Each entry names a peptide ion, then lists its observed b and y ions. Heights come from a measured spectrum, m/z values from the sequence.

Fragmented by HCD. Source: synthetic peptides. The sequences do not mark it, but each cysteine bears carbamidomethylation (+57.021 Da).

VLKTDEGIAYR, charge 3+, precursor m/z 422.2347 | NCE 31
175.119 -> 300 [y1]
205.113 -> 20 [y3++]
213.160 -> 50 [b2]
261.655 -> 10 [y4++]
338.182 -> 220 [y2]
409.219 -> 1000 [y3]
522.303 -> 120 [y4]
526.772 -> 230 [y9++]
557.329 -> 40 [b5]
579.325 -> 210 [y5]
583.314 -> 100 [y10++]
686.372 -> 10 [b6]
708.367 -> 90 [y6]
743.393 -> 130 [b7]
823.394 -> 90 [y7]
924.442 -> 270 [y8]

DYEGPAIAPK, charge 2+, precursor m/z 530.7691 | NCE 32
147.113 -> 80 [y1]
244.166 -> 510 [y2]
279.098 -> 530 [b2]
298.692 -> 60 [y6++]
315.203 -> 560 [y3]
408.140 -> 70 [b3]
428.287 -> 100 [y4]
465.162 -> 20 [b4]
499.324 -> 40 [y5]
596.377 -> 310 [y6]
633.251 -> 10 [b6]
653.398 -> 1000 [y7]
782.441 -> 930 [y8]

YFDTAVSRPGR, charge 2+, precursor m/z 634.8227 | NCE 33
175.119 -> 103 [y1]
311.139 -> 103 [b2]
329.193 -> 241 [y3]
422.243 -> 1000 [y8++]
426.166 -> 103 [b3]
479.757 -> 172 [y9++]
553.291 -> 207 [y10++]
572.326 -> 69 [y5]
598.251 -> 34 [b5]
671.395 -> 69 [y6]
742.432 -> 34 [y7]
843.480 -> 69 [y8]
940.452 -> 103 [b8]
958.506 -> 138 [y9]

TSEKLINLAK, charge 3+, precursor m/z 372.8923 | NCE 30
147.113 -> 830 [y1]
189.087 -> 660 [b2]
218.150 -> 860 [y2]
331.234 -> 410 [y3]
400.274 -> 360 [y7++]
445.277 -> 860 [y4]
446.225 -> 80 [b4]
464.795 -> 70 [y8++]
508.311 -> 360 [y9++]
558.361 -> 790 [y5]
559.309 -> 230 [b5]
671.445 -> 1000 [y6]
786.436 -> 50 [b7]
799.540 -> 320 [y7]

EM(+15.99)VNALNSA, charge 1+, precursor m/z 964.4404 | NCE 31
277.085 -> 870 [b2]
291.130 -> 217 [y3]
376.154 -> 261 [b3]
490.197 -> 326 [b4]
561.234 -> 1000 [b5]
674.318 -> 217 [b6]

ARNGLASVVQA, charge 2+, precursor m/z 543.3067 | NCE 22
218.114 -> 480 [y2]
317.182 -> 180 [y3]
335.685 -> 10 [b7++]
385.219 -> 270 [b8++]
416.250 -> 20 [y4]
434.754 -> 440 [b9++]
498.783 -> 410 [b10++]
503.282 -> 30 [y5]
512.294 -> 50 [b5]
574.320 -> 20 [y6]
583.331 -> 90 [b6]
670.363 -> 100 [b7]
769.432 -> 700 [b8]
868.500 -> 1000 [b9]

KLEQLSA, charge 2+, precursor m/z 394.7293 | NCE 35
177.087 -> 1000 [y2]
242.186 -> 200 [b2]
250.147 -> 30 [b4++]
290.171 -> 20 [y3]
350.205 -> 50 [b6++]
371.229 -> 150 [b3]
499.287 -> 500 [b4]
612.372 -> 230 [b5]
699.404 -> 40 [b6]